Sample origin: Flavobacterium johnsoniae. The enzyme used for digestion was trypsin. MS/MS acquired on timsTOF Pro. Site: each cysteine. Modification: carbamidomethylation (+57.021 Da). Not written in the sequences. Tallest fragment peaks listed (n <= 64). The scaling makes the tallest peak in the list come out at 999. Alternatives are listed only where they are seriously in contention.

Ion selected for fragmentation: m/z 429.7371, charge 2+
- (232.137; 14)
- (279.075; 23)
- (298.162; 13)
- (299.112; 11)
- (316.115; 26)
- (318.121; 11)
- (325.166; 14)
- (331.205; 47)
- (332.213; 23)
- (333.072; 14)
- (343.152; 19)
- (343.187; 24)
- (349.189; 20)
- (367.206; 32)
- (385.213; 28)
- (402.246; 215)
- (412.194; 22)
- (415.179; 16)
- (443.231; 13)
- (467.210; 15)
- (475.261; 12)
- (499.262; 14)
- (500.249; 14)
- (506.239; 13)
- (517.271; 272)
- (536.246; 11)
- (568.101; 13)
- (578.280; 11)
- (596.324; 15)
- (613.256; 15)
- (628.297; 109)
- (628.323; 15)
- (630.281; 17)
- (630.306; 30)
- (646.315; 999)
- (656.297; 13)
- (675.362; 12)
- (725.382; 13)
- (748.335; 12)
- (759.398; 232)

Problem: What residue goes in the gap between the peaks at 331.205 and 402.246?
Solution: The separation is 71.041, consistent with alanine (A) at residue mass 71.037.

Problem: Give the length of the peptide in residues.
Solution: Length: 8 residues.

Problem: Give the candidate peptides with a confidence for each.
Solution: VIEDAVGR, secure

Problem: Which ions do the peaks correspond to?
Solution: {"y_2 +GR": 232.14, "y_3 +V": 331.21, "y_4 +A": 402.25, "y_5 +D": 517.27, "y_6 +E": 646.32, "y_7 +I": 759.40, "y_4-NH3": 385.21, "y_5-H2O": 499.26, "y_5-NH3": 500.25, "y_6-H2O": 628.30, "int(EDA)": 316.12, "int(EDAV)": 415.18}

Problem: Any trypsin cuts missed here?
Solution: No missed cleavages.

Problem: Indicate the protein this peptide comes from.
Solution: Aminopeptidase N (SAMN05444388_101383, A0A1M5GEV9), residues 407 to 414.

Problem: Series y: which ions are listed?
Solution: y2, y3, y4, y5, y6 and y7.